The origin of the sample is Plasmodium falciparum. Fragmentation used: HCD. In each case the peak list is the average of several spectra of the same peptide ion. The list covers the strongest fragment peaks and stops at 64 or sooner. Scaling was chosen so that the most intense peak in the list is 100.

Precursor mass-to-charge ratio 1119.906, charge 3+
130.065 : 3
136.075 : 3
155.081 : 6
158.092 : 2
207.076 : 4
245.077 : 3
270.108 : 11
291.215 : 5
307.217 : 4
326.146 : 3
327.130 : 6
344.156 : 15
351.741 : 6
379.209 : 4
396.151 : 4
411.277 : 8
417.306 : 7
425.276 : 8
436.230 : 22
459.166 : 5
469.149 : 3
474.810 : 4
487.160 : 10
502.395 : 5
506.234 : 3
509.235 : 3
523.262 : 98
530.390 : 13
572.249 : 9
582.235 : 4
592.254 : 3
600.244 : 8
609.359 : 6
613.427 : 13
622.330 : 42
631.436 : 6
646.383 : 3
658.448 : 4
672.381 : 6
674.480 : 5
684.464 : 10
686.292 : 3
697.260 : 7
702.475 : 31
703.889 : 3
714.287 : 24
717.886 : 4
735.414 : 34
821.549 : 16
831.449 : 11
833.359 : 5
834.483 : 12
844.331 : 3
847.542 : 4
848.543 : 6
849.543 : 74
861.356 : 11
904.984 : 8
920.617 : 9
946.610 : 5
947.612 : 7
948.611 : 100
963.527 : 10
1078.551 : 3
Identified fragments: y3 = 379.209, y4 = 436.230, y5 = 523.262, y6 = 622.330, y7 = 735.414, y8 = 834.483, y9 = 963.527, y10 = 1078.551, b1 = 417.306, b2 = 530.390, b3 = 631.436, b4 = 702.475, b4++ = 351.741, b5 = 849.543, b5++ = 425.276, b6 = 948.611, b6++ = 474.810, b9++ = 609.359, b11++ = 717.886, b13++ = 831.449, b14++ = 904.984, y1-NH3 = 158.092, y5-NH3 = 506.234, b3-H2O = 613.427, b3-H2O++ = 307.217, b4-H2O = 684.464, a2 = 502.395, a4 = 674.480, a5 = 821.549, a6 = 920.617, internal-PG = 155.081, internal-DE = 245.077, internal-PGD = 270.108, internal-PGDG = 327.130, internal-PGDGC(cam) = 487.160, internal-PGDGC(cam)L = 600.244
Candidates, best first: {"(itraq4)-K(itraq4)ITAFVPGDGC(cam)LNFIDENDEVLVSGFGR": "99%"}
Formula: C144[13C]6H233N37[15N]2O46S
Theoretical neutral mass: 3356.6955 Da
Share of listed intensity explained: 79%
Bonds covered: 18 of 27
Residues whose order the peaks leave open: P7-D9, G10-C11, L12-N13, I15-N18, F26-R28